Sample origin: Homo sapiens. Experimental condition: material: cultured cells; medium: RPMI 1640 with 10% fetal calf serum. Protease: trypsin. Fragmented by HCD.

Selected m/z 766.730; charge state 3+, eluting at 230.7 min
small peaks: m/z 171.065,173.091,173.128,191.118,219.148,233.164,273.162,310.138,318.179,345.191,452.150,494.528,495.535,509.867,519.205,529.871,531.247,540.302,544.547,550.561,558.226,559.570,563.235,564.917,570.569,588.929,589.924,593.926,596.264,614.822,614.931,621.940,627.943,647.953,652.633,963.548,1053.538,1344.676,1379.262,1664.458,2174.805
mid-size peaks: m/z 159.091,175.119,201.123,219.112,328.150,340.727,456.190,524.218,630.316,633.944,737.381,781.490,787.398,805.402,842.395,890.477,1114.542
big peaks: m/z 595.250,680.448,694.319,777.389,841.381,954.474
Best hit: FAVSAESLPETLVIFVADM[Oxidation]SR
Reliability: confident
Modified residues: oxidation on M19
Share of listed intensity explained: 52%
Bond coverage: 10 of 20
Taxon: Homo sapiens
Order taken from the database: F1-A2, S4-L8, P9-L12, D18-S20
Labelled peaks:
mz,ion
175.119,y1 +R
524.218,y4 +DM[Oxidation]S
595.250,y5 +A
694.319,y6 +V
841.381,y7 +F
954.474,y8 +I
1053.538,y9 +V
219.112,b2 +FA
318.179,b3 +V
805.402,b8
630.316,y6-CH4SO
777.389,y7-CH4SO
890.477,y8-CH4SO
787.398,b8-H2O
1114.542,b11-H2O
191.118,a2
310.138,internal PET-H2O
328.150,internal PET
540.302,internal PETLV